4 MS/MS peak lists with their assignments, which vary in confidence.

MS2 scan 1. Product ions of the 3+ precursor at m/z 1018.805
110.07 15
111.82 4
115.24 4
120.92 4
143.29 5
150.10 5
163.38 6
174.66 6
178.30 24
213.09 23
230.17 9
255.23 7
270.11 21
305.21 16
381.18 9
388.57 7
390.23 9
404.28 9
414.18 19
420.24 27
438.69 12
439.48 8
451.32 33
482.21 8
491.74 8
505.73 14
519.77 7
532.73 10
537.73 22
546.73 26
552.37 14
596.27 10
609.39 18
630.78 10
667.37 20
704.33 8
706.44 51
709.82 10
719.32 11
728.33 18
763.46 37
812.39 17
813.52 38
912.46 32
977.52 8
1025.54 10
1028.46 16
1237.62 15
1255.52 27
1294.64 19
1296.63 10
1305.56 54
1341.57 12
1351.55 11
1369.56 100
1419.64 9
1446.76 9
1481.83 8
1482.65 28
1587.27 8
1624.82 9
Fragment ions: {"y1 +K[+304.2071]": 451.32, "y2 +T": 552.37, "y3 +G": 609.39, "y4 +P": 706.44, "y5 +G": 763.46, "y6 +C[+45.9877]": 912.46, "y7 +I": 1025.54, "y9 +PD": 1237.62, "y10 +G": 1294.64, "b1 +[+304.2071]-D": 420.24, "b3 +M[+15.9949]H": 704.33, "b4 2+ +G": 381.18, "b5 2+ +D": 438.69, "b6 2+ +S": 482.21, "b7 2+ +E": 546.73, "b8 +Y": 1255.52, "b9 +N": 1369.56, "b10 +I": 1482.65, "b5-CH4SO": 812.39, "b7-CH4SO": 1028.46, "b7-H2O 2+": 537.73, "b9-CH4SO": 1305.56, "b9-H2O": 1351.55, "a9": 1341.57, "PD internal": 213.09, "GPD internal": 270.11, "imm H": 110.07, "whole tag": 305.21}
Sequences that fit:
  [+304.2071]-DM[+15.9949]HGDSEYNIMFGPDIC[+45.9877]GPGTK[+304.2071]	90%
Protein's organism: Mus musculus
Neutral mass: 3053.393 Da

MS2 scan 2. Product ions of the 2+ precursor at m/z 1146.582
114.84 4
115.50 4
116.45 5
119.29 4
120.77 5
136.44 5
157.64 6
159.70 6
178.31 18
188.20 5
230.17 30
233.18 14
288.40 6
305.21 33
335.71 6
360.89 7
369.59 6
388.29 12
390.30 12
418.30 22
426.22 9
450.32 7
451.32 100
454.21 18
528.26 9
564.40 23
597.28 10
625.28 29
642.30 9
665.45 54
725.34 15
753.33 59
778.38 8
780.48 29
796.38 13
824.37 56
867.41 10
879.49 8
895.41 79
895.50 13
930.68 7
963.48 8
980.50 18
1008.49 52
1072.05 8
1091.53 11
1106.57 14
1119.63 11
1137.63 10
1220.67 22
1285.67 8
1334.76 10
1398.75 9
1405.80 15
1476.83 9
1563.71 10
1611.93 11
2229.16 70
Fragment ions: {"y1 +K[+304.2071]": 451.32, "y2 +L": 564.40, "y3 +T": 665.45, "y4 +D": 780.48, "y5 +D": 895.50, "y7 +EL": 1137.63, "b1 +[+304.2071]-C[+45.9877]": 454.21, "b3 +GN": 625.28, "b4 +Q": 753.33, "b5 +A": 824.37, "b6 +A": 895.41, "b7 +I": 1008.49, "y7-H2O": 1119.63, "y8-CH4SO": 1220.67, "b8-CH4SO": 1091.53, "b12-CH4SO": 1563.71, "a1": 426.22, "a3": 597.28, "a4": 725.34, "a5": 796.38, "a6": 867.41, "a7": 980.50, "whole tag": 305.21}
Sequences that fit:
  [+304.2071]-C[+45.9877]GNQAAIM[+15.9949]ELDDTLK[+304.2071]	90%
Neutral mass: 2291.149 Da

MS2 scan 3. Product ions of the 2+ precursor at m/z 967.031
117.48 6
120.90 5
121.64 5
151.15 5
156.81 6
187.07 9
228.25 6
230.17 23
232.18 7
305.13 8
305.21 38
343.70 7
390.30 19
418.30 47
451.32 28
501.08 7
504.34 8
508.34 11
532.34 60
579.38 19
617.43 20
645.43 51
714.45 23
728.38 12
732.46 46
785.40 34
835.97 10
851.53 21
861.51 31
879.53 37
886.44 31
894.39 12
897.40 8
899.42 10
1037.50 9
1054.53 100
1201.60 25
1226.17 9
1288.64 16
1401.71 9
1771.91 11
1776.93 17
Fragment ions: {"y1 +K[+304.2071]": 451.32, "y2 +Q": 579.38, "y3 +C[+45.9877]": 728.38, "y4 +G": 785.40, "y5 +T": 886.44, "y7 +PA": 1054.53, "y8 +F": 1201.60, "y9 +S": 1288.64, "y10 +I": 1401.71, "b1 +[+304.2071]-L": 418.30, "b2 +N": 532.34, "b3 +I": 645.43, "b4 +S": 732.46, "b5 +F": 879.53, "y7-NH3": 1037.50, "b4-H2O": 714.45, "b5-H2O": 861.51, "a1": 390.30, "a2": 504.34, "a3": 617.43, "a5": 851.53, "whole tag": 305.21}
Sequences that fit:
  [+304.2071]-LNISFPATGC[+45.9877]QK[+304.2071]	90%
Protein's organism: Mus musculus
Neutral mass: 1932.047 Da

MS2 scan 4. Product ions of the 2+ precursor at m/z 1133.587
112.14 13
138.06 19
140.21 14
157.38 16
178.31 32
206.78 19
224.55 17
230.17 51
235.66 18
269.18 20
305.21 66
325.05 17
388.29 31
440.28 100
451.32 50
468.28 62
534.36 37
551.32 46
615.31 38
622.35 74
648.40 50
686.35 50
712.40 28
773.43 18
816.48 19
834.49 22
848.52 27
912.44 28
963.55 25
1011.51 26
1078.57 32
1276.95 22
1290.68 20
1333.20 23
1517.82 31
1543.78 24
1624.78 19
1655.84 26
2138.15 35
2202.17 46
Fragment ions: {"y1 +K[TMTpro]": 451.32, "y3 +NM[Oxidation]": 712.40, "b1 +[TMTpro]-Y": 468.28, "b2 +M[Oxidation]": 615.31, "b3 +A": 686.35, "b5 +PE": 912.44, "b6 +V": 1011.51, "y2-CH4SO": 534.36, "y3-CH4SO": 648.40, "y5-CH4SO": 848.52, "y6-CH4SO": 963.55, "y7-CH4SO": 1078.57, "b2-CH4SO": 551.32, "b3-CH4SO": 622.35, "a1": 440.28, "whole tag": 305.21}
Sequences that fit:
  [TMTpro]-YM[Oxidation]APEVLDDSINM[Oxidation]K[TMTpro]	65%
  none of these	35%
Neutral mass: 2265.159 Da

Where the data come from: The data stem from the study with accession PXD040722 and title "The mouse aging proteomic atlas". This sample is of Mus musculus origin. The peptides result from digestion with trypsin. Run on Orbitrap Fusion Lumos.